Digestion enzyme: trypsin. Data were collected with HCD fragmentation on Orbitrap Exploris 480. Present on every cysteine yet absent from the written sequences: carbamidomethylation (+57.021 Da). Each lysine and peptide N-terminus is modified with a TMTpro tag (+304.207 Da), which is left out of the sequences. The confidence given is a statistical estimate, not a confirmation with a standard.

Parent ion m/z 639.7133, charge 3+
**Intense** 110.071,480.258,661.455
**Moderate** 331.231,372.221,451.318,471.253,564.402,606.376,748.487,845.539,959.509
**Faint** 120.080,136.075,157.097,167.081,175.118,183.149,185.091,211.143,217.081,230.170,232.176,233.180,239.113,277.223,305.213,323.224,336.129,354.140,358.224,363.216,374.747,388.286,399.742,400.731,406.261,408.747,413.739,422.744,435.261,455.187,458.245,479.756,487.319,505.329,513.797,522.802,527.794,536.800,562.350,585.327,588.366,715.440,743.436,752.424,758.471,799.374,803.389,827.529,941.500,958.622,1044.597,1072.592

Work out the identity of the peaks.
110.071 (immonium H) | 157.097 (PS-CO internal) | 167.081 (PS-H2O internal) | 183.149 (LP-CO internal) | 185.091 (PS internal) | 211.143 (LP internal) | 217.081 (TD internal) | 239.113 (TH internal) | 305.213 (cleaved tag) | 331.231 (y3^2+) | 336.129 (HTD-H2O internal) | 354.140 (HTD internal) | 363.216 (b4-H2O^2+) | 372.221 (b4^2+) | 374.747 (y4^2+) | 406.261 (b1) | 413.739 (b5-H2O^2+) | 422.744 (b5^2+) | 451.318 (y1) | 455.187 (THTD internal) | 471.253 (b6-H2O^2+) | 480.258 (b6^2+) | 487.319 (b2-H2O) | 505.329 (b2) | 527.794 (b7-H2O^2+) | 536.800 (b7^2+) | 564.402 (y2) | 585.327 (b8^2+) | 588.366 (b3-H2O) | 606.376 (b3) | 661.455 (y3) | 715.440 (a4) | 743.436 (b4) | 748.487 (y4) | 827.529 (y5-H2O) | 845.539 (y5) | 941.500 (b6-H2O) | 958.622 (y6) | 959.509 (b6) | 1044.597 (a7) | 1072.592 (b7)

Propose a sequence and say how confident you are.
TVTHTDLPSPLK - 99%

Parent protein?
Immunoglobulin heavy constant mu (IGHM, P01871), residues 304 to 315; it is shared, with other genes numbering 1.

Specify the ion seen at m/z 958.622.
For m/z 958.622, the assignment is y6: the last 6 residues (LPSPLK), charge 1+.